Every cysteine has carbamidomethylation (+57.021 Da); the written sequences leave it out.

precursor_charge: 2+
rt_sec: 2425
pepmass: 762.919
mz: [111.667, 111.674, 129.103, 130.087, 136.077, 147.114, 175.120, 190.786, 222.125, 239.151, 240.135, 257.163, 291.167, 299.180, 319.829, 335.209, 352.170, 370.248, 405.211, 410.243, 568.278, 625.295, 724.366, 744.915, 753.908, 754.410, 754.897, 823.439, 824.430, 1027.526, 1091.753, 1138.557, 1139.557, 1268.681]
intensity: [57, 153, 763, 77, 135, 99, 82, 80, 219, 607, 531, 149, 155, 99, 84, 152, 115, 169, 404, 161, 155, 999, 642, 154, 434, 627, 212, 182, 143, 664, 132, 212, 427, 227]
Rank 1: QKLQGFVVGYNGSK (prob. 0.99)
Mods: none | Elemental formula: C69H109N19O20 | Intensity explained: 76% | Bond coverage: 10 of 13 | Protein match: Intraflagellar transport protein 122 homolog (IFT122, Q9HBG6) | Taxon: Homo sapiens | Observed mass: 1523.823 Da | Residues whose order the peaks leave open: Q1-K2, G5-F6, G12-S13
Assigned peaks: 147.114 is y1; 291.167 is y3; 405.211 is y4; 568.278 is y5; 625.295 is y6; 724.366 is y7; 823.439 is y8; 1027.526 is y10; 1268.681 is y12; 257.163 is b2; 370.248 is b3; 129.103 is y1-H2O; 130.087 is y1-NH3; 1138.557 is y11-NH3; 239.151 is b2-H2O; 240.135 is b2-NH3; 753.908 is parent-H2O++; 754.410 is parent-NH3++; 136.077 is Imm-Y

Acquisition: The sample was sourced from Homo sapiens. Digested with trypsin. Fragment ions were generated by HCD.